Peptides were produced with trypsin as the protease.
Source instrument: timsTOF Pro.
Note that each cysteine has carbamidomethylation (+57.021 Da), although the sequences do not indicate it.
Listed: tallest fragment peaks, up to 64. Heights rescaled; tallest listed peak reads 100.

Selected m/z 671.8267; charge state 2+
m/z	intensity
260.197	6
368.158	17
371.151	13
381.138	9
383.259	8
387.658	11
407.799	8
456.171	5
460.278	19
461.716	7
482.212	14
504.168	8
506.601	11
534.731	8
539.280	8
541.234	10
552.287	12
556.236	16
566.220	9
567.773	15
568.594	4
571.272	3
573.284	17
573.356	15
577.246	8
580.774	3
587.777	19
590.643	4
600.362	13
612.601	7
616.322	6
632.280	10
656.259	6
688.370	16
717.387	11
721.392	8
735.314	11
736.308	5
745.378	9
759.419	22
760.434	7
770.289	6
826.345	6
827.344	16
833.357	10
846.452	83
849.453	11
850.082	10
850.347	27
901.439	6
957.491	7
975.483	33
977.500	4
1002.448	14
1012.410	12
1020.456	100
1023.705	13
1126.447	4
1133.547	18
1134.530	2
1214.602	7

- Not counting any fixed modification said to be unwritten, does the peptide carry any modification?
  Yes. To report: cyclisation to pyroglutamate on the N-terminus.

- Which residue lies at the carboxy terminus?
  Residue: lysine (K).

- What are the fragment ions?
  260.197 [y2 +LK], 460.278 [y4 +EA], 573.356 [y5 +I], 688.370 [y6 +D], 759.419 [y7 +A], 846.452 [y8 +S], 975.483 [y9 +E], 552.287 [y10++ +Q], 616.322 [y11++ +Q], 368.158 [b3 +(pyro)-QQQ], 770.289 [b7], 1012.410 [b9 +IE], 957.491 [y9-H2O], 1214.602 [y11-NH3], 566.220 [b5-H2O]

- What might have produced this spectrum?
  1. (pyro)-QQQESADIEALK | confident

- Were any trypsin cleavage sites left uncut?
  No.

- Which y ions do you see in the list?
  y2, y4, y5, y6, y7, y8, y9, y10 and y11.

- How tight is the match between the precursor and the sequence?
  The calculated value is m/z 671.8279, and the resulting error is -1.8 ppm.

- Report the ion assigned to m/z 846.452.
  The peak at m/z 846.452 belongs to y8, i.e. the last 8 residues (SADIEALK), charge 1+.